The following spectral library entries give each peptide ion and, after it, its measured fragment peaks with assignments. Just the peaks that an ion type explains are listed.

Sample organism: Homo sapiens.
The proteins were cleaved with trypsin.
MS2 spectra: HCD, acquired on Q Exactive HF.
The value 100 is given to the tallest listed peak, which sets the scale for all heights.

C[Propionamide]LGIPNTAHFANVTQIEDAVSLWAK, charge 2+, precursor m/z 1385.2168
218.1503 9 y2
288.1383 14 b2
345.1601 58 b3
404.2297 36 y3
430.2484 21 a4
458.2436 18 b4
517.3153 13 y4
521.2479 8 PNTAH internal
604.3466 37 y5
668.3149 10 PNTAHF internal
703.4182 10 y6
774.4528 26 y7
889.4765 13 y8
978.4828 18 b9
998.4822 8 b18²⁺
1018.5181 16 y9
1034.0057 9 b19²⁺
1083.5336 7 b20²⁺
1125.5537 20 b10
1131.6029 10 y10
1147.5972 7 y21-H2O²⁺
1148.0752 12 y21-NH3²⁺
1156.5933 100 y21²⁺
1196.5903 14 b11
1241.6398 14 y23²⁺
1259.6532 8 y11
1310.6401 11 b12
1360.7118 23 y12
1376.1958 12 parent-H2O²⁺
1376.6984 28 parent-NH3²⁺
1409.6989 23 b13
1459.7896 9 y13
1510.7468 8 b14
1573.8304 17 y14
1638.8158 12 b15
1644.8666 27 y15
1751.9015 12 b16
1791.9401 25 y16
1880.9296 8 b17
1928.9983 25 y17
1995.9702 17 b18
2000.0236 12 y18
2067.0322 11 b19
2166.0767 20 b20
2312.1826 45 y21
2366.1941 10 b22
Assignment confidence: 99%

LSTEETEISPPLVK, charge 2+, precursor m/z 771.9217
129.1025 100 y1-H2O
130.0866 13 y1-NH3
147.1131 27 y1
173.1288 11 a2
201.1237 13 b2
284.1618 9 b3-H2O
553.3716 39 y5
640.4106 26 y6
882.5397 10 y8
983.5859 19 y9
1112.6221 14 y10
1241.6656 6 y11
Assignment confidence: 98%

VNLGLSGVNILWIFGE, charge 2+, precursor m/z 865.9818
120.0810 100 imm. F
130.0498 7 y1-H2O
148.0604 41 y1
159.0916 76 imm. W
177.1025 11 FG-CO internal
187.0710 7 y2-H2O
200.1390 8 NL-CO internal
201.1226 7 LS internal
205.0793 44 y2
205.0982 26 FG internal
214.1186 30 b2
228.1343 12 NL internal
233.1642 25 IF-CO internal
261.1598 33 IF internal
272.1773 25 LW-CO internal
285.1569 9 NLG internal
300.1712 31 LW internal
327.2029 10 b3
341.2199 12 NIL internal
352.1509 66 y3
384.2250 11 b4
398.2390 8 NLGL internal
413.2531 12 ILW internal
465.2334 11 y4
480.2787 6 b5-NH3
497.3081 12 b5
527.3015 13 NILW internal
584.3394 11 b6
624.3351 11 b7-NH3
641.3657 14 b7
723.4031 9 b8-NH3
740.4264 10 b8
837.4420 7 b9-NH3
854.4819 16 b9
950.5204 13 b10-NH3
967.5604 35 b10
1063.6179 15 b11-NH3
1080.6467 33 b11
1249.6910 10 b12-NH3
1266.7206 16 b12
Assignment confidence: 98%

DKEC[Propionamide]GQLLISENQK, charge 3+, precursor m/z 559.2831
129.1024 59 y1-H2O
130.0861 12 y1-NH3
147.1129 17 y1
257.1609 9 y2-H2O
258.1447 15 y2-NH3
275.1705 10 y2
355.1613 9 b3-H2O
372.1882 7 y3-NH3
389.2133 15 y3
518.2559 16 y4
588.2649 11 y5-NH3
605.2889 100 y5
715.2786 10 b6-NH3
718.3734 99 y6
732.2990 39 b6
831.4619 28 y7
845.3807 54 b7
944.5418 7 y8
958.4645 22 b8
Assignment confidence: 99%

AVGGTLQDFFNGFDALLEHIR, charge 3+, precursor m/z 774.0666
171.1127 41 b2
175.1191 33 y1
187.1445 11 TL-CO internal
198.0875 16 GGT-H2O internal
215.1398 10 TL internal
216.0977 30 GGT internal
228.1348 11 b3
235.1088 11 DF-CO internal
242.1509 12 LQ internal
244.0931 16 QD internal
263.1034 15 DF internal
288.2035 19 y2
319.1421 11 FNG internal
320.1242 8 GFD internal
329.1823 13 GGTL internal
357.1783 10 LQD internal
368.1935 9 b5-H2O
391.1599 15 QDF internal
425.2621 57 y3
434.1679 11 NGFD internal
481.2794 10 b6-H2O
554.3078 62 y4
585.8181 9 y10²⁺
642.8364 13 y11²⁺
667.3889 90 y5
716.3768 13 y12²⁺
716.8735 17 y12²⁺ M+1
780.4712 61 y6
789.9059 12 y13²⁺
790.4105 19 y13²⁺ M+1
838.9063 11 y14-NH3²⁺
847.4199 21 y14²⁺
851.5096 74 y7
871.4340 10 b9-H2O
902.4484 13 y15-H2O²⁺
902.9398 35 y15-NH3²⁺
911.4529 18 y15²⁺
966.5367 100 y8
967.9962 9 y16²⁺
1066.5396 10 y19-H2O²⁺
1075.5470 17 y19²⁺
1113.6072 36 y9
1170.6290 77 y10
1267.6556 14 y11-NH3
1284.6694 78 y11
1414.7175 10 y12-NH3
1431.7432 47 y12
1578.8208 18 y13
1579.8191 24 y13 M+1
1693.8348 25 y14
Assignment confidence: 98%

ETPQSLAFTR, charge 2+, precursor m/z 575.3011
84.0452 10 imm. E-H2O
86.0970 91 imm. L/I
101.0713 4 imm. Q
102.0555 9 a1
175.1192 9 y1
198.1235 12 PQ-CO internal
203.1034 17 a2
213.0868 13 b2-H2O
226.1187 56 PQ internal
231.0985 8 b2
276.1675 7 y2
295.1422 7 PQS-H2O internal
313.1512 10 PQS internal
402.7227 5 y7-H2O²⁺
423.2349 12 y3
451.2494 10 y8-H2O²⁺
451.7416 29 y8-NH3²⁺
460.2542 100 y8²⁺
494.2726 35 y4
607.3564 20 y5
676.3751 4 y6-H2O
694.3896 96 y6
805.4152 11 y7-NH3
822.4456 32 y7
919.4990 58 y8
Assignment confidence: 99%